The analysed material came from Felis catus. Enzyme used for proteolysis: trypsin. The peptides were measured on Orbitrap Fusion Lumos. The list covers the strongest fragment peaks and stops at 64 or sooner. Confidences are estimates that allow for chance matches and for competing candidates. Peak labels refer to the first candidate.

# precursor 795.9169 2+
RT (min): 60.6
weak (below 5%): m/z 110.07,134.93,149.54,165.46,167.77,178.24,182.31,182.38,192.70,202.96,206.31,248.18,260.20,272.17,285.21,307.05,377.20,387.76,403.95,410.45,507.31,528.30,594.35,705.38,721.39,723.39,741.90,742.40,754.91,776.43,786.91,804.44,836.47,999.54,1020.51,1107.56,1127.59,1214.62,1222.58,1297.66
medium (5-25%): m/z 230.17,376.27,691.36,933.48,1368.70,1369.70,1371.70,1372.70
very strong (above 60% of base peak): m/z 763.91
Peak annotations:
mz,ion
376.27,y1
507.31,y2
594.35,y3
723.39,y4
836.47,y5
999.54,y6
1127.59,y7
1214.62,y8
377.20,b1
705.38,y4-H2O
528.30,b3-CH4SO
691.36,b4-CH4SO
804.44,b5-CH4SO
933.48,b6-CH4SO
1020.51,b7-CH4SO
763.91,precursor-CH4SO^2+
786.91,precursor-H2O^2+
230.17,whole tag
Proposed peptides:
1. [TMT6plex]-M[Oxidation]SQYLESMK[TMT6plex], 0.90
Modified residues: a TMT 6/10/11-plex tag on the N-terminus, oxidation on M1 and a TMT 6/10/11-plex tag on K9
Chemical formula: C63[13C]8H117N13[15N]2O21S2
Theoretical neutral mass: 1589.8199 Da
Share of listed intensity explained: 69%
Cleavages seen: 8 of 8
Observed mass: 1589.819 Da
Order not shown by the fragments: none